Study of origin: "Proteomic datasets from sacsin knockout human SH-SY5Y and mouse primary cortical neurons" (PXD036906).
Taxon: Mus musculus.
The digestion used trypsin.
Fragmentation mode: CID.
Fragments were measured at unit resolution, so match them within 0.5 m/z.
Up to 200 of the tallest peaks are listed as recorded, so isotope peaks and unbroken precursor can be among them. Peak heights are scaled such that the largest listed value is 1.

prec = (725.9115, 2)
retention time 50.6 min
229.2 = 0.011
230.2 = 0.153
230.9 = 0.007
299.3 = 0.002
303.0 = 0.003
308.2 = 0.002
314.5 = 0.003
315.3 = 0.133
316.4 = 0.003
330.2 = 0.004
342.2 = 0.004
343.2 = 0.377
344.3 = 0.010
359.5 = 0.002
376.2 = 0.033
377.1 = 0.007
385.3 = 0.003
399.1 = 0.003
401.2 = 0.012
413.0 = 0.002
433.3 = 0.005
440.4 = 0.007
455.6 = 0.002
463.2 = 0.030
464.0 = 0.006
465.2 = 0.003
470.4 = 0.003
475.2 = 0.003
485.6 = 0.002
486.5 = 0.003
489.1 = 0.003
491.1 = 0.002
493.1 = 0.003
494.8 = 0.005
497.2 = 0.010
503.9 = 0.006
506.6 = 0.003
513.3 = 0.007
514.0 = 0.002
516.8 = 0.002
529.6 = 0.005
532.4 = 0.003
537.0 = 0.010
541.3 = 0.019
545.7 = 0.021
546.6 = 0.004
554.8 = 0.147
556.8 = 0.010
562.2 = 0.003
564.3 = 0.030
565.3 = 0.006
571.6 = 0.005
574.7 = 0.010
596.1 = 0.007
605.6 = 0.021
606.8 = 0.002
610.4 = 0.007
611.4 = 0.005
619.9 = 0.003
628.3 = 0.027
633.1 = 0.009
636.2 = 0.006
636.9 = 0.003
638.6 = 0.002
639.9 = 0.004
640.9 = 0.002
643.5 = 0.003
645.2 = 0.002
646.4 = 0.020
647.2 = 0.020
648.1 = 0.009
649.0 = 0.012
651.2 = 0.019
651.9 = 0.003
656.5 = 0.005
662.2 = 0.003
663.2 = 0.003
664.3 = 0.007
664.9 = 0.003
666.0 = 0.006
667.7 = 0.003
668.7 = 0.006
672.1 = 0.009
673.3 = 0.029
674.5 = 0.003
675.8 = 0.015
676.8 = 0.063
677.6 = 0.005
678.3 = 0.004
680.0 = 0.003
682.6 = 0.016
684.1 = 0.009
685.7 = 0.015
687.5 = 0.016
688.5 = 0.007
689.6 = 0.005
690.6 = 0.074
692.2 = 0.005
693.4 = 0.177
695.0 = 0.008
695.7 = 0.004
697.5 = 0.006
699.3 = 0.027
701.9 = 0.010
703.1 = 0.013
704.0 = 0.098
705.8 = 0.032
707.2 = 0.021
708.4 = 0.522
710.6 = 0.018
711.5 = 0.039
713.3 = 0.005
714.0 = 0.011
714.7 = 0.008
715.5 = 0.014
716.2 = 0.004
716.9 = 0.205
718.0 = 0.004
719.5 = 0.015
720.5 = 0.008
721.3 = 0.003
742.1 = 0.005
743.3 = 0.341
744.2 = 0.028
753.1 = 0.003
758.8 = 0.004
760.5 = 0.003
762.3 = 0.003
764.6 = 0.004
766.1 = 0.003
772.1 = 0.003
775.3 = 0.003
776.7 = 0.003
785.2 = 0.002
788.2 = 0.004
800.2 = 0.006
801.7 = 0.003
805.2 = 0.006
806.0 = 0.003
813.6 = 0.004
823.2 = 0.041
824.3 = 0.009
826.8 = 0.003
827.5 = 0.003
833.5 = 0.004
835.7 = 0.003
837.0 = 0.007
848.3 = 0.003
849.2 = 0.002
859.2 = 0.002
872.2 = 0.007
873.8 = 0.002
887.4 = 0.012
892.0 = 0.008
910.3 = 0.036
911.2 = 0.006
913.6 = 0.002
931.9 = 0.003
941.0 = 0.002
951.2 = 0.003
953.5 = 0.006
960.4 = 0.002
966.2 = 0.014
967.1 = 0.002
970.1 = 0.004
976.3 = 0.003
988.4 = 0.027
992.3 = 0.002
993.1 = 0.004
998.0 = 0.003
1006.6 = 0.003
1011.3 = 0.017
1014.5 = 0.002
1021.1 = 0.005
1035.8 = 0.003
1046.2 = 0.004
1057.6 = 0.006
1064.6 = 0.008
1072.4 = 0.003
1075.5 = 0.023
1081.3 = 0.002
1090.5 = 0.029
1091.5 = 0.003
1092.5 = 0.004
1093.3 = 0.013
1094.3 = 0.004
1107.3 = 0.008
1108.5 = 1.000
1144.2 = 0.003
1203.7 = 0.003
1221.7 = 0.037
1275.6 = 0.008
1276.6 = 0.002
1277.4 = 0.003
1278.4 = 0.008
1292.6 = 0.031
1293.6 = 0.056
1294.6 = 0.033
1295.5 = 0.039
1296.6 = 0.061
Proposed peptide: (+229.16)-LPTSDGSTSK(+229.16)
ID confidence: 99%
Close rivals: nothing close
Molecular formula: C56[13C]8H109N13[15N]2O22; Theoretical neutral mass: 1449.8081 Da; Precursor error: +0.3 ppm; Explained intensity: 62%; Bonds covered: 7 of 9; Taxon: Mus musculus; Measured neutral mass: 1449.808 Da; Residues whose order the peaks leave open: P2-T3, G6-S7
Marked peaks:
- 376.2: y(1)
- 463.2: y(2)
- 564.3: y(3)
- 708.4: y(5)
- 823.2: y(6)
- 910.3: y(7)
- 1108.5: y(9)
- 554.8: y(9)²⁺
- 343.2: b(1)
- 628.3: b(4)
- 743.3: b(5)
- 988.4: b(8)
- 1075.5: b(9)
- 1090.5: y(9)-H2O
- 545.7: y(9)-H2O²⁺
- 315.3: a(1)
- 716.9: p-H2O²⁺
- 377.1: y(1) isotope
- 565.3: y(3) isotope
- 744.2: b(5) isotope
- 824.3: y(6) isotope
- 911.2: y(7) isotope
- 1091.5: y(9)-H2O isotope